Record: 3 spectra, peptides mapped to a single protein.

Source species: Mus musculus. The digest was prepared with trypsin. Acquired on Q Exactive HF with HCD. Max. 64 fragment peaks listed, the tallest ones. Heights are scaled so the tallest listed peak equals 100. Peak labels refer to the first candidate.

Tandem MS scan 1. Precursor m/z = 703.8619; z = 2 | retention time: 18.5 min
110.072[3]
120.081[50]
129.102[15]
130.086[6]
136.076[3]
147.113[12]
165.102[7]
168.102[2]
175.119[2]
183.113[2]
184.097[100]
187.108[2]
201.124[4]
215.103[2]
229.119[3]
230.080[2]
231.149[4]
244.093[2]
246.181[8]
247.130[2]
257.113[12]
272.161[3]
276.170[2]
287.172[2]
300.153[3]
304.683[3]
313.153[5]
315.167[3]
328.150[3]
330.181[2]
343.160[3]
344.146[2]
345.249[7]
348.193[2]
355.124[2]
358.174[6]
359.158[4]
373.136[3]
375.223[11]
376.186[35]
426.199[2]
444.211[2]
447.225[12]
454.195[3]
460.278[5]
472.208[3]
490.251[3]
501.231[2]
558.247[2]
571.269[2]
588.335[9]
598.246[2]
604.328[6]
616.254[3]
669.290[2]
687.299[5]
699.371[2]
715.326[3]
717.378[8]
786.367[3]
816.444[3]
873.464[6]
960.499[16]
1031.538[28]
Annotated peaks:
mz,ion
147.113,y1
246.181,y2
345.249,y3
460.278,y4
588.335,y6
717.378,y7
816.444,y8
873.464,y9
960.499,y10
1031.538,y11
376.186,b2
447.225,b3
129.102,y1-H2O
130.086,y1-NH3
699.371,y7-H2O
358.174,b2-H2O
359.158,b2-NH3
348.193,a2
187.108,internal DV-CO
201.124,internal VE-CO
215.103,internal DV
229.119,internal VE
244.093,internal GAD
272.161,internal K(+100.02)A-CO
300.153,internal K(+100.02)A
315.167,internal ASGV
343.160,internal GVEG
373.136,internal EGAD
444.211,internal K(+100.02)ASG
120.081,immonium F
Peptide call: FK(+100.02)ASGVEGADVVK - 99%

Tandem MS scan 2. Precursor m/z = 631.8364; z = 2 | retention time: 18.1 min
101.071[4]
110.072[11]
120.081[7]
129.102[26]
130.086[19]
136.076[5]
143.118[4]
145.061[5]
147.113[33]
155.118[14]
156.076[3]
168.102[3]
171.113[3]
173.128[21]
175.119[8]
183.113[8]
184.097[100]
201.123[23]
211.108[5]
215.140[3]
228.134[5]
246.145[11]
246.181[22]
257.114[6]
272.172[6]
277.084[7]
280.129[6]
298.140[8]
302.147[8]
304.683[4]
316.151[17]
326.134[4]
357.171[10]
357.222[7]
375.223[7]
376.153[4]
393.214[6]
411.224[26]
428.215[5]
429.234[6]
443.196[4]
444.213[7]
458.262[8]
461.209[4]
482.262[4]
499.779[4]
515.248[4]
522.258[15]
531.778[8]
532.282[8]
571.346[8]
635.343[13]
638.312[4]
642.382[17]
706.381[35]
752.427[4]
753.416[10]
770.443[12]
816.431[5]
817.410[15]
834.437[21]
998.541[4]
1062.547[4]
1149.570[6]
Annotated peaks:
mz,ion
147.113,y1
246.181,y2
375.223,y3
522.258,y4
635.343,y5
706.381,y6
834.437,y7
1062.547,y8
531.778,y8²⁺
1149.570,y9
201.123,b2
429.234,b3
129.102,y1-H2O
130.086,y1-NH3
458.262,y4-CH4SO
571.346,y5-CH4SO
642.382,y6-CH4SO
770.443,y7-CH4SO
816.431,y7-H2O
817.410,y7-NH3
499.779,y8-CH4SO²⁺
183.113,b2-H2O
411.224,b3-H2O
173.128,a2
277.084,internal M(+15.99)E
298.140,internal SK(+100.02)-H2O
316.151,internal SK(+100.02)
376.153,internal M(+15.99)EV
428.215,internal K(+100.02)QA
461.209,internal ALM(+15.99)E
515.248,internal SK(+100.02)QA
101.071,immonium Q
532.282,y8²⁺ isotope
Peptide call: LSK(+100.02)QALM(+15.99)EVK - 99%

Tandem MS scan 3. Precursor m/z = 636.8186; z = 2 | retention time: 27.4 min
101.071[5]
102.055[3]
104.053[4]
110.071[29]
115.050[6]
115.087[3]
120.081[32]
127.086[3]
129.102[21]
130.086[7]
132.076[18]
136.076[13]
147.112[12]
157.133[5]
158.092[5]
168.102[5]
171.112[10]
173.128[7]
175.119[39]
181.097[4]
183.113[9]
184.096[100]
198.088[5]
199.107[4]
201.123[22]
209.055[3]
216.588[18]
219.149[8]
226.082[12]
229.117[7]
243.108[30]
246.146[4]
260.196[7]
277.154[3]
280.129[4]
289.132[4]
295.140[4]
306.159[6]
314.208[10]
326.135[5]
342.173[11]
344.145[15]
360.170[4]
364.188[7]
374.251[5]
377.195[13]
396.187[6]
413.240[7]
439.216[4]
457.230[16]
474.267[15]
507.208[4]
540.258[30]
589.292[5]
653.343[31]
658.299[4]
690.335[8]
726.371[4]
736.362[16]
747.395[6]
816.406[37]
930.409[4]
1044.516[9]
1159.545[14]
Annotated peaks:
mz,ion
175.119,y1
306.159,y2
377.195,y3
540.258,y4
653.343,y5
816.406,y6
1044.516,y7
1159.545,y8
229.117,b2
457.230,b3
158.092,y1-NH3
289.132,y2-NH3
360.170,y3-NH3
439.216,b3-H2O
201.123,a2
507.208,internal DK(+100.02)Y
104.053,immonium M
136.076,immonium Y
Peptide call: IDK(+100.02)YLYAMR - 99%

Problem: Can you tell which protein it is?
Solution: Hexokinase-1 (Hk1, P17710).

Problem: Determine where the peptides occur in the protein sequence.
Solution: IDKYLYAMR (78-86), FKASGVEGADVVK (231-243), LSKQALMEVK (535-544).

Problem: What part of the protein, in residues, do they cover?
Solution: 3% (32 of 974 residues).